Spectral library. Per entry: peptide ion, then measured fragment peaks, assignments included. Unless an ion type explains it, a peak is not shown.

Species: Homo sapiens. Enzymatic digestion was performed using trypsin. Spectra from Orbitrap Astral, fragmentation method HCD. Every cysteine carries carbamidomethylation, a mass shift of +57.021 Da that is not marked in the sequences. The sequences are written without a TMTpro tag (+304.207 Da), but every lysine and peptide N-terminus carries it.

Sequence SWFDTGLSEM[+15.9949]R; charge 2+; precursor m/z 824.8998
112.087 (63) = Imm-R-NH3
120.080 (45) = Imm-F
158.094 (45) = y1-NH3
175.118 (288) = y1
258.155 (229) = y2-CH4SO
305.215 (90) = cleaved tag
322.152 (51) = y2
387.186 (51) = DTGL internal
392.246 (155) = b1
550.334 (74) = a2
578.328 (78) = b2
697.397 (57) = a3
725.392 (90) = b3
745.382 (736) = y7-CH4SO
792.899 (1000) = p-CH4SO²⁺
809.379 (41) = y7
840.419 (328) = b4
860.406 (56) = y8-CH4SO
941.473 (123) = b5
998.490 (88) = b6
1007.473 (114) = y9-CH4SO
1083.581 (45) = a7
1111.571 (97) = b7
1193.560 (107) = y10-CH4SO
1198.611 (58) = b8
1327.653 (50) = b9
1410.675 (85) = b10-CH4SO
Confidence: 99%